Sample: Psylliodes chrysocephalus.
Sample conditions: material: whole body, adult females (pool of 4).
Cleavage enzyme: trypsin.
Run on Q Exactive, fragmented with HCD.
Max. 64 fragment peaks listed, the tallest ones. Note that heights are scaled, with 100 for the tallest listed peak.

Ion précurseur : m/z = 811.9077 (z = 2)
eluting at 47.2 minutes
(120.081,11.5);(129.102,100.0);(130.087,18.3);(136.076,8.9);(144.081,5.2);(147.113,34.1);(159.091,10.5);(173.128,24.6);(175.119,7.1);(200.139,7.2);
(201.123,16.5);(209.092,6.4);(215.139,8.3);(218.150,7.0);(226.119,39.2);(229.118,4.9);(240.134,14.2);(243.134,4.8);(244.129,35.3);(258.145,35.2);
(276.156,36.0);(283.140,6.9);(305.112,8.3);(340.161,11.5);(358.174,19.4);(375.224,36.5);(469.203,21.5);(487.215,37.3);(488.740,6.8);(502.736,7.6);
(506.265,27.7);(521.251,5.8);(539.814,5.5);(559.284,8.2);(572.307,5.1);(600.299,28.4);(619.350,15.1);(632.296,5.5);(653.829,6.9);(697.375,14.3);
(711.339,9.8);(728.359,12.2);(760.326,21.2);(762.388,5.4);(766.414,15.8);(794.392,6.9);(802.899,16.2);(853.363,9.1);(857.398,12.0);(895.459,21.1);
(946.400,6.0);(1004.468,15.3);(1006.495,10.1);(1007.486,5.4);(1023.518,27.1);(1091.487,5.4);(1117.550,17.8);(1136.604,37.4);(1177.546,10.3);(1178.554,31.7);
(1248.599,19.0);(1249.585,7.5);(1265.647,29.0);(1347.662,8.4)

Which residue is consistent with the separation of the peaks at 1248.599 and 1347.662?
Taking the difference yields 99.063, in agreement with valine (V), residue mass 99.068.

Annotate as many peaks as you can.
y1 +K = 147.113, y2 +E = 276.156, y3 +V = 375.224, y4 +M = 506.265, y5 +L = 619.350, y6 +F = 766.414, y7 +E = 895.459, y8 +Q = 1023.518, y9 +L = 1136.604, y10 +E = 1265.647, y11 2+ +K = 697.375, b4 = 358.174, b5 +E = 487.215, b6 +L = 600.299, b7 +Q = 728.359, b8 +E = 857.398, b9 +F = 1004.468, b9 2+ = 502.736, b10 +L = 1117.550, b10 2+ = 559.284, b11 +M = 1248.599, b12 +V = 1347.662, y1-H2O = 129.102, y1-NH3 = 130.087, y2-H2O = 258.145, y8-NH3 = 1006.495, b4-H2O = 340.161, b5-H2O = 469.203, a6 = 572.307, parent-H2O 2+ = 802.899, internal VE-CO = 201.123, internal EL-CO = 215.139, internal VE = 229.118, internal EL = 243.134, internal DK = 244.129, immonium F = 120.081

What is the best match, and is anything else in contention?
GGDKELQEFLMVEK - 99%

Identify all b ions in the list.
b4, b5, b6, b7, b8, b9, b10, b11 and b12.

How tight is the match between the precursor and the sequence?
-0.8 ppm, based on a calculated m/z of 811.9084.

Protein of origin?
Mitochondrial import inner membrane translocase subunit (PSYICH_LOCUS1015, A0A9P0CFH7), residues 15 to 28.

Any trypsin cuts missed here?
1 missed, following K4.